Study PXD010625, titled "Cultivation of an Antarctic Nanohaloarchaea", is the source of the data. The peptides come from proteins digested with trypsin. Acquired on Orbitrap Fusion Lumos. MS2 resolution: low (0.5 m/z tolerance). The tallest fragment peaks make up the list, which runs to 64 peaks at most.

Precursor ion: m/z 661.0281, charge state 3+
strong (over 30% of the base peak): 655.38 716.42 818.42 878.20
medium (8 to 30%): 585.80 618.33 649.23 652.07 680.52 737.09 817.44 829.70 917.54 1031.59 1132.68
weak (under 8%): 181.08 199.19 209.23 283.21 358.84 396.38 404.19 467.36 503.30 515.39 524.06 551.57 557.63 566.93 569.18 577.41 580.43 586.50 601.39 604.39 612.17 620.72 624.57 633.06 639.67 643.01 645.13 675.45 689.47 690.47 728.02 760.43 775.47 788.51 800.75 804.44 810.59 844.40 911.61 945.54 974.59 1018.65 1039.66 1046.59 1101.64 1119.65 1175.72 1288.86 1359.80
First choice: EPPGKIAIETTKPTNTQR - 0.99
Cleavages seen: 12 of 17
Matched peaks: 404.19 -> y3+ | 716.42 -> y6+ | 358.84 -> y6++ | 844.40 -> y7+ | 945.54 -> y8+ | 1046.59 -> y9+ | 524.06 -> y9++ | 1175.72 -> y10+ | 1288.86 -> y11+ | 645.13 -> y11++ | 1359.80 -> y12+ | 680.52 -> y12++ | 737.09 -> y13++ | 829.70 -> y15++ | 878.20 -> y16++ | 585.80 -> y16+++ | 618.33 -> y17+++ | 601.39 -> y5-H2O+ | 604.39 -> b6-H2O+ | 675.45 -> b7-H2O+ | 788.51 -> b8-H2O+ | 1119.65 -> b11-H2O+ | 199.19 -> a2+ | 917.54 -> b9-H2O+ or y17-H2O++ | 655.38 -> parent-H2O+++